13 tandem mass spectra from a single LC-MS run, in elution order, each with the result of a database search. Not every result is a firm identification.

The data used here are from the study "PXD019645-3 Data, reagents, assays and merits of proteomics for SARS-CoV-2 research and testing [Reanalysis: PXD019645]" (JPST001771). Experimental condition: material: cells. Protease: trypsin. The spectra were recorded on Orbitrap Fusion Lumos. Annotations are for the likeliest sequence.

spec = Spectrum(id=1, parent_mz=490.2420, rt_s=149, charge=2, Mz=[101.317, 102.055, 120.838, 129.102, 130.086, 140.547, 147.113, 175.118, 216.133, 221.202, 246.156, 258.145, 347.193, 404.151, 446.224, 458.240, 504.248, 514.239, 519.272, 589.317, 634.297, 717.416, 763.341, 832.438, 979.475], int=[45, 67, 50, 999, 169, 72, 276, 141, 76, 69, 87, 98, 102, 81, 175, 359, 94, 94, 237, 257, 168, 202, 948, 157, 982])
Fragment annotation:
ion	m/z
y1	147.11
y3	347.19
y5	589.32
y6	717.42
y7	832.44
b4	504.25
y1-H2O	129.10
y1-NH3	130.09
y2-H2O	258.15
prec-CH4SO^2	458.24
prec	979.48
immonium E	102.06
Candidate peptides: {"M[+15.9949]DKLEAEK": "confident"}
Modifications: oxidation on M1; Molecular formula: C40H70N10O16S; Intensity explained: 63%; Observed mass: 978.469 Da

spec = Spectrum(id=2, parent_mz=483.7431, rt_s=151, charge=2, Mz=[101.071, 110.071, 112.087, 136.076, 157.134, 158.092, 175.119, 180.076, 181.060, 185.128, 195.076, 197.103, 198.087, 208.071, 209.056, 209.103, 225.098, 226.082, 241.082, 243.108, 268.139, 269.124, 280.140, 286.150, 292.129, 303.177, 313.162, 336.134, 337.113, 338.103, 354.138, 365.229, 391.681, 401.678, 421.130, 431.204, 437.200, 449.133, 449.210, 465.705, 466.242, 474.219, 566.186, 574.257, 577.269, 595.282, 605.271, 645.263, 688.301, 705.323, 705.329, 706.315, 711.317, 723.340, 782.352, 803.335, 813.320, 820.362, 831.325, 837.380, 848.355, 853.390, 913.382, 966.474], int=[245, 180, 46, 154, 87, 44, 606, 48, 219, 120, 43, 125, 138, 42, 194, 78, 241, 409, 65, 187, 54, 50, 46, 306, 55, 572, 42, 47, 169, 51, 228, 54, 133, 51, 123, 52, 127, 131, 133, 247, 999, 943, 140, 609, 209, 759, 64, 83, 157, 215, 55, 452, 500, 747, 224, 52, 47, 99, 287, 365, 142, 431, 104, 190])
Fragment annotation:
ion	m/z
y1	175.12
y3	437.20
y4	574.26
y5	711.32
y6	782.35
y6^2	391.68
y7	853.39
b2	185.13
y1-NH3	158.09
a2	157.13
prec	966.47
internal AAH	280.14
immonium H	110.07
immonium R-NH3	112.09
Candidate peptides: {"IAAHHMMR": "probable"}
Modifications: none; Molecular formula: C40H67N15O9S2; Intensity explained: 24%; Observed mass: 965.472 Da

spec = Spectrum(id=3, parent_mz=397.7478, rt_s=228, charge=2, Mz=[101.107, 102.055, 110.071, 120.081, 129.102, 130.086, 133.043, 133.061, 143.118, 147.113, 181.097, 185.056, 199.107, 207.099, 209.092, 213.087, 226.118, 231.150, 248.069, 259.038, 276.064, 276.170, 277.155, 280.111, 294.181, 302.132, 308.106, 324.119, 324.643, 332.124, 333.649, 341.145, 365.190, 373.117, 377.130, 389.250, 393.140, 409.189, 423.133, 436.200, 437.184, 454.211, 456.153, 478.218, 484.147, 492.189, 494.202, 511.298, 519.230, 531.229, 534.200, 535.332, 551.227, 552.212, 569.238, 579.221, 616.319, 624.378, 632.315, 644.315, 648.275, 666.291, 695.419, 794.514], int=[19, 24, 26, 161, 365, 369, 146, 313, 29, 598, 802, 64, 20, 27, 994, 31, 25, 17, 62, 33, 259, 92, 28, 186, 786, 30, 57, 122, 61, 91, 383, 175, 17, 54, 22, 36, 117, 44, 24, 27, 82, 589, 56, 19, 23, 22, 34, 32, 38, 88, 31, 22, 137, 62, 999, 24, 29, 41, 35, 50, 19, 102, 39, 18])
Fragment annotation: none made
Candidate peptides: unassigned
Observed mass: 793.481 Da

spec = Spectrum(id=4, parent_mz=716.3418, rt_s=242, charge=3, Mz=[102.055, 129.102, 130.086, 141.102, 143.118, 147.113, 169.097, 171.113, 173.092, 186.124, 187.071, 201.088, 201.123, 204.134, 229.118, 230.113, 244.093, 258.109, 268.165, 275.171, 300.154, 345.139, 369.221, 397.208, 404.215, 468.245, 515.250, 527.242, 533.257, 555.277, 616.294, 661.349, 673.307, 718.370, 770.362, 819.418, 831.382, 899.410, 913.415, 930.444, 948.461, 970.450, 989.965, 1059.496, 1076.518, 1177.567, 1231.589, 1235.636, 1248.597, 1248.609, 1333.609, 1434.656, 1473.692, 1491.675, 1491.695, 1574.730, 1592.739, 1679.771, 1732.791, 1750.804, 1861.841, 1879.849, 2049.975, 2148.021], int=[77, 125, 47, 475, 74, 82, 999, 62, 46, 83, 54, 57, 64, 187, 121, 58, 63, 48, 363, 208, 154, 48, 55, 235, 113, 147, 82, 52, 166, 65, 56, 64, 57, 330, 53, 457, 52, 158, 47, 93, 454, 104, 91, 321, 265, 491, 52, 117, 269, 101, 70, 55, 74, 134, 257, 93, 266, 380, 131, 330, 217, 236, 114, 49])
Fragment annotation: none made
Candidate peptides: no peptide assigned
Observed mass: 2146.004 Da

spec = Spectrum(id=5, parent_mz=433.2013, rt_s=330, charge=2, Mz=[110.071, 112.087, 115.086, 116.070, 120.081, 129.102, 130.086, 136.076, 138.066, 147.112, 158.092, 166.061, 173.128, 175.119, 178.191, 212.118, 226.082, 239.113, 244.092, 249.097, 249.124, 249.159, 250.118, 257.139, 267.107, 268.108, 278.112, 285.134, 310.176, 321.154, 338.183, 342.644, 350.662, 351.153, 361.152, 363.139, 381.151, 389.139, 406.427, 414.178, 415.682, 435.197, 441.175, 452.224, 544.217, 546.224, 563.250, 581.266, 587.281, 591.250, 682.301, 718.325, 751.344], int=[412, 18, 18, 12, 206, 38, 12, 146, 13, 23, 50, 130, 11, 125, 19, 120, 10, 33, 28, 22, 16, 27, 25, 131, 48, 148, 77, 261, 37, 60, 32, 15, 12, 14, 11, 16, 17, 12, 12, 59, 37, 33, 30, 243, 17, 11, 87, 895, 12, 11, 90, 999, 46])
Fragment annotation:
ion	m/z
y1	175.12
y2	338.18
y4	452.22
y5	581.27
y6	718.33
b2	285.13
b3	414.18
y1-NH3	158.09
y2-NH3	321.15
y4-NH3	435.20
y6-H2O^2	350.66
y6-NH3^2	351.15
a2	257.14
internal EGG-H2O	226.08
internal HE-CO	239.11
internal EGG	244.09
internal HE-H2O	249.10
internal HE	267.11
internal GGY	278.11
internal HEGG	381.15
immonium H	110.07
immonium R-NH3	112.09
immonium F	120.08
immonium Y	136.08
Candidate peptides: {"FHEGGYR": "unlikely", "FHGEGYR": "unlikely"}
The order of two neighbouring residues is in doubt.
Observed mass: 864.388 Da

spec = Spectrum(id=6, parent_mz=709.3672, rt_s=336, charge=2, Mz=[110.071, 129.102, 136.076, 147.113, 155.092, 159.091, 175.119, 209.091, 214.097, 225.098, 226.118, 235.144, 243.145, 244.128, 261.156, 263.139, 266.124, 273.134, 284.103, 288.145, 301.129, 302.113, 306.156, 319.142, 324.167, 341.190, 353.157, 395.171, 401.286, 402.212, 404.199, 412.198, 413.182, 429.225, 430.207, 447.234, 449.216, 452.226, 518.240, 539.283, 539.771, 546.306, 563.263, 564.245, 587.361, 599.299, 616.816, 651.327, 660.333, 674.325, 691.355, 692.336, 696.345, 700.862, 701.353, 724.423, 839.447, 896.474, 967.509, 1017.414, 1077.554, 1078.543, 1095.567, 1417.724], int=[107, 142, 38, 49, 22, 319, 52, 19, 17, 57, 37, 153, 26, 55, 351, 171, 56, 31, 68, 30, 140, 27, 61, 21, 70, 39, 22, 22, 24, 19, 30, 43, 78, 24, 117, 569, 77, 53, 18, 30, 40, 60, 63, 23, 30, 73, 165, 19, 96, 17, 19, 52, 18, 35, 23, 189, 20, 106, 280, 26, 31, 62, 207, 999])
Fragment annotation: none made
Candidate peptides: unknown
Observed mass: 1416.720 Da

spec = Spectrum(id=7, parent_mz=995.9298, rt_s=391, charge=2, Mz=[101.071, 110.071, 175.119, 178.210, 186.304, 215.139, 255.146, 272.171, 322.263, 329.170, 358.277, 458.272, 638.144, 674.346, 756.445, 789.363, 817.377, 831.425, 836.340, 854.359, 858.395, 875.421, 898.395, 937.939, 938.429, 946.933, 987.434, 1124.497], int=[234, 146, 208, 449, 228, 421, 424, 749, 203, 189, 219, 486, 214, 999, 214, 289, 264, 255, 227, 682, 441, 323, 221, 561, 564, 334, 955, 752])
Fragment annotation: none made
Candidate peptides: no reliable match
Observed mass: 1989.845 Da

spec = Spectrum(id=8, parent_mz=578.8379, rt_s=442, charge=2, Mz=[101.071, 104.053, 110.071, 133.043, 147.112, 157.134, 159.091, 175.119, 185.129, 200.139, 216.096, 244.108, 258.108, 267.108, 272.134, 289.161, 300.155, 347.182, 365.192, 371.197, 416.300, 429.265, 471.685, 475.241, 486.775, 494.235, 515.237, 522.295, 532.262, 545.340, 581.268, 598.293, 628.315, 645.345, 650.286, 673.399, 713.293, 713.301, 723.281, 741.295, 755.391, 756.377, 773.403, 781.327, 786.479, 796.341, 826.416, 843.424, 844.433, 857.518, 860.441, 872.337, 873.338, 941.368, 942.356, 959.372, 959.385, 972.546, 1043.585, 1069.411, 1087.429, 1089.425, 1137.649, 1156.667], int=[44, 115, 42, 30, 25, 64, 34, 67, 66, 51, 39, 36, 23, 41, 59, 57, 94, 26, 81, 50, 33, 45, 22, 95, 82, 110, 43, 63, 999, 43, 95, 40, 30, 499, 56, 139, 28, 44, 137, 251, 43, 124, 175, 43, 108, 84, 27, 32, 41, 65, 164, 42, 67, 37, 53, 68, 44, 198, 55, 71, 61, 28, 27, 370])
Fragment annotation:
ion	m/z
y1	147.11
y6	673.40
y7	786.48
y8	857.52
y8^2	429.27
b3	300.16
b4	371.20
prec	1156.67
Candidate peptides: {"GELALAEVARK": "unlikely"}
Observed mass: 1155.661 Da

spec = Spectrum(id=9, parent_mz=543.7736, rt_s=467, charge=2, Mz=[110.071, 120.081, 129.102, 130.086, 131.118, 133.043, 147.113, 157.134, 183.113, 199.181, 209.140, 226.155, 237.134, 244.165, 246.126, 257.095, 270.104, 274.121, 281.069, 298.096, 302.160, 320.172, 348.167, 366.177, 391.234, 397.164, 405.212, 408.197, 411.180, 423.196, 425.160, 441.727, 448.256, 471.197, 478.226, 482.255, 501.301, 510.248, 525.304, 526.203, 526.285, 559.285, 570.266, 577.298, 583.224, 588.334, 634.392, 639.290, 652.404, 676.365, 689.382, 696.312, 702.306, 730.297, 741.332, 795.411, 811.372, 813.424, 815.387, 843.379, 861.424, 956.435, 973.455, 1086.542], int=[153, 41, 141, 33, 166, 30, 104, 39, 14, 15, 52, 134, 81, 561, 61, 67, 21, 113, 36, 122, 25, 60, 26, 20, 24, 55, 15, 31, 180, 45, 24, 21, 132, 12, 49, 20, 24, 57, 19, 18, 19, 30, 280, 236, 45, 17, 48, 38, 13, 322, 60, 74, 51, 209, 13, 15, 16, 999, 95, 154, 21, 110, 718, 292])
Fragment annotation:
ion	m/z
y1	147.11
y2	244.17
y3	391.23
y7	813.42
b2	274.12
b6	696.31
b7	843.38
y1-H2O	129.10
y1-NH3	130.09
y2-H2O	226.16
y7-H2O	795.41
a2	246.13
a7	815.39
prec	1086.54
internal WSH	411.18
internal SHTP	423.20
immonium H	110.07
immonium F	120.08
Candidate peptides: {"SWSHTPFPK": "unlikely", "SWHSTPFPK": "unlikely"}
The order of two neighbouring residues is in doubt.
Observed mass: 1085.533 Da

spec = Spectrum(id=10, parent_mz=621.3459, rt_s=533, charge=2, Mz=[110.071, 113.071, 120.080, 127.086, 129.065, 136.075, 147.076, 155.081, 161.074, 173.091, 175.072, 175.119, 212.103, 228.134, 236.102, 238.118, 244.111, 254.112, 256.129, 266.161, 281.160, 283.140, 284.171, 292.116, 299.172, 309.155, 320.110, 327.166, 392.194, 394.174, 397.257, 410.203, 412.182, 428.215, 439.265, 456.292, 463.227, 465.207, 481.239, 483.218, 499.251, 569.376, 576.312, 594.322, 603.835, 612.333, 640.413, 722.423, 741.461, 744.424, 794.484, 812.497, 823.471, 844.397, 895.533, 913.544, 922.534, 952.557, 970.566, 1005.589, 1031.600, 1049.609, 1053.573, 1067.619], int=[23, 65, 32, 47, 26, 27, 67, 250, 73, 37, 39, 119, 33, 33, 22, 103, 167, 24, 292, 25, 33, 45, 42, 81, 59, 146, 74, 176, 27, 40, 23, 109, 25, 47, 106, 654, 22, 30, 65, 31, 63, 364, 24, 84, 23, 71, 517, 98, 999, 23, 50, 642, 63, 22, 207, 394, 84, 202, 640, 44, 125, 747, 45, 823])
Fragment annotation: none made
Candidate peptides: no confident match
Observed mass: 1240.677 Da

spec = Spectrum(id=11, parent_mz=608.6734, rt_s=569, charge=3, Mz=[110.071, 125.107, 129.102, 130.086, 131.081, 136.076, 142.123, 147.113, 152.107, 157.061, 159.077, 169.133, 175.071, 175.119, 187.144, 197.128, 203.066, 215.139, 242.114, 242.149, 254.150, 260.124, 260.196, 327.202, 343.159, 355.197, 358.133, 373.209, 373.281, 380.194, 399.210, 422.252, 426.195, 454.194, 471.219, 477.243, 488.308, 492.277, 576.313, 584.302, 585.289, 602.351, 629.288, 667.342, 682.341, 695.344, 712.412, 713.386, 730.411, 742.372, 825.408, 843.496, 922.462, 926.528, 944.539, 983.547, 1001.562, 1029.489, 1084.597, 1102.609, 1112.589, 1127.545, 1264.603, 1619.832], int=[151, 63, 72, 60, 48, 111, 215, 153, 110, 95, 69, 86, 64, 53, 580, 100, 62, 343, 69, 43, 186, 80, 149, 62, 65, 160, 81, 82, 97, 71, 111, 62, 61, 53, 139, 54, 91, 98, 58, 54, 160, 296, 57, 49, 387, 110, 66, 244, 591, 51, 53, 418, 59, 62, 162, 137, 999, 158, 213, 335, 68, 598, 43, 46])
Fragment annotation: none made
Candidate peptides: no confident match
Observed mass: 1822.998 Da

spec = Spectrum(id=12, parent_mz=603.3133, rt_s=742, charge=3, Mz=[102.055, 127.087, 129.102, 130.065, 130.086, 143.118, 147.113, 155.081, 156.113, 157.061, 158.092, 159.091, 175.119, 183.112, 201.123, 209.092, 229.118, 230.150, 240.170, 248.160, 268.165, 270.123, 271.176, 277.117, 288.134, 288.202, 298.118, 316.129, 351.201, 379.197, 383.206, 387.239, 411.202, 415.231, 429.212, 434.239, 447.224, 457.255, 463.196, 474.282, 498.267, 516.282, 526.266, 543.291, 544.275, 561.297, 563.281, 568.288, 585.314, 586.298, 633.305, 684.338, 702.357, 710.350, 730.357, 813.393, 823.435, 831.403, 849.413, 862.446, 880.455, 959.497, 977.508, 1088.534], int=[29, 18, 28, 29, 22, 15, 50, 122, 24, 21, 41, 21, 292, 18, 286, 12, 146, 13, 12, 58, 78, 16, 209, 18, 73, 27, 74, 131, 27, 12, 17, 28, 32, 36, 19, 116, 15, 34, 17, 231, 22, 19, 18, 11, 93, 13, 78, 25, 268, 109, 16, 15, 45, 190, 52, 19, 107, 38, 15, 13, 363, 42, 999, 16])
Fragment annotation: none made
Candidate peptides: no peptide assigned
Observed mass: 1806.918 Da

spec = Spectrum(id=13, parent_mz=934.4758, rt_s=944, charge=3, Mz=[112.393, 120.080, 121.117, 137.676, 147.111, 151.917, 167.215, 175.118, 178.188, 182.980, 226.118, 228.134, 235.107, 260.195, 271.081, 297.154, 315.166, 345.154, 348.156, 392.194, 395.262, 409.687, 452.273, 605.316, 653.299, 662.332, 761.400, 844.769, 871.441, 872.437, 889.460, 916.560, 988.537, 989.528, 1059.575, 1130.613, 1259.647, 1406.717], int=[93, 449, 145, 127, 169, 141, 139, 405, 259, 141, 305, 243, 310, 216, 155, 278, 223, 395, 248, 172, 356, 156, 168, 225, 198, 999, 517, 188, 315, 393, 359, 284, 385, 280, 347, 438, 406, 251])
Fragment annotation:
ion	m/z
y1	147.11
y2	260.20
y5	605.32
y6	662.33
y7	761.40
y8	889.46
y9	988.54
y10	1059.58
y11	1130.61
y12	1259.65
y13	1406.72
y8-H2O	871.44
y8-NH3	872.44
internal VQ	228.13
internal FEA	348.16
immonium F	120.08
Candidate peptides: {"LC[+57.0215]KAGDFKTGVAFFEAAVQVGTEDLK": "probable"}
Modifications: carbamidomethylation on C2; Molecular formula: C126H197N31O39S; Intensity explained: 55%; Observed mass: 2800.406 Da